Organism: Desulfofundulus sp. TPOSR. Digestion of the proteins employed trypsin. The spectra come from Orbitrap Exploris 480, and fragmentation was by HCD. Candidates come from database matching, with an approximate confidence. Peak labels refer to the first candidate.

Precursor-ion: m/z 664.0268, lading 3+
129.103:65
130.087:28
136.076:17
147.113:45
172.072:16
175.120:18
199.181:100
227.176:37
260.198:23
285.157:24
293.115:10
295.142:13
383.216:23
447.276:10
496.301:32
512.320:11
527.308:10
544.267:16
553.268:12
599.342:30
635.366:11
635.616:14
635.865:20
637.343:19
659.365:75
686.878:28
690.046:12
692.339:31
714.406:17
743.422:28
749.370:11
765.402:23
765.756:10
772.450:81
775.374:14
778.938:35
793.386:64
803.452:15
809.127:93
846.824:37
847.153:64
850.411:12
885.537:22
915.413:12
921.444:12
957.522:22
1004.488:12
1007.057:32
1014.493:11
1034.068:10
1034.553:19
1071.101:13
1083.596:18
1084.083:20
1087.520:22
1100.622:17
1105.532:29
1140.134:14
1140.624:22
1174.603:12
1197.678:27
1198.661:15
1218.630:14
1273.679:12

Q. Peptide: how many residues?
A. The peptide has 18 residues.

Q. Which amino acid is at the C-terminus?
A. Arginine, i.e. R.

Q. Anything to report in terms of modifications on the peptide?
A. No, none.

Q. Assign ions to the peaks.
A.
136.076 → immonium Y
175.120 → y1
383.216 → y3
496.301 → y4
544.267 → b11-18^2
553.268 → b11^2
599.342 → y11^2
659.365 → y5
692.339 → b6
772.450 → y6
775.374 → b7-18
793.386 → b7
885.537 → y7
1004.488 → b10
1083.596 → y10-17
1087.520 → b11-18
1100.622 → y10
1105.532 → b11
1197.678 → y11

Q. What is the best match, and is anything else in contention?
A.
1) SRGVYETPGGTILYLAHR | 99%

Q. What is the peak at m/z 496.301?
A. m/z: 496.301 | Ion: y4 | Description: the last 4 residues (LAHR), charge 1+

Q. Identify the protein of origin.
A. Argininosuccinate synthase (argG, A0A6N7IP66, Desulfofundulus thermobenzoicus), residues 267 to 284; the same sequence is also encoded elsewhere (other genes: 1).

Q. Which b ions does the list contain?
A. b6, b7, b10 and b11.